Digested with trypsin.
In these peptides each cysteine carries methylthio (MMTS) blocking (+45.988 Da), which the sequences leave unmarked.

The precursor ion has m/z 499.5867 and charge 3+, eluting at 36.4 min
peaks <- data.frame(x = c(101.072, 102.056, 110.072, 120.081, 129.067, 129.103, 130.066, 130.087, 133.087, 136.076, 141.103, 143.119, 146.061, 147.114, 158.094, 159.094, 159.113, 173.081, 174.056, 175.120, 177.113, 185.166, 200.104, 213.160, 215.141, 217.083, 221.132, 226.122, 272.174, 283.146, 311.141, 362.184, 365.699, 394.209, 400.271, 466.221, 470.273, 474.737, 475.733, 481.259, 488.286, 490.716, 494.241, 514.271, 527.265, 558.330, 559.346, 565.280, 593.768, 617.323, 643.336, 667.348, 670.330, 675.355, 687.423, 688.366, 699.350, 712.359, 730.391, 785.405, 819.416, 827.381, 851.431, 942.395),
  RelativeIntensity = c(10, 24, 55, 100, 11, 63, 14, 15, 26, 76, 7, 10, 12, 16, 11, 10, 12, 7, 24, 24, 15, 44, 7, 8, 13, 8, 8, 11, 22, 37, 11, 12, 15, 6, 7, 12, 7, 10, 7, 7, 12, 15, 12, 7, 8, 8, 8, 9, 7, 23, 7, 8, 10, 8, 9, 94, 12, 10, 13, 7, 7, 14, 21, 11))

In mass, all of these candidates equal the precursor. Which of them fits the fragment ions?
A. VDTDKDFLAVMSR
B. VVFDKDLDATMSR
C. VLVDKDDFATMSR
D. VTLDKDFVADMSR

VLVDKDDFATMSR, candidate C.

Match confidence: almost certain
Interpreted peaks: y1 = 175.120; y4 = 494.241; y5 = 565.280; y5²⁺ = 283.146; y6 = 712.359; y7 = 827.381; y8 = 942.395; y12²⁺ = 699.350; b2 = 213.160; b7 = 785.405; y1-NH3 = 158.094; a2 = 185.166; F immonium = 120.081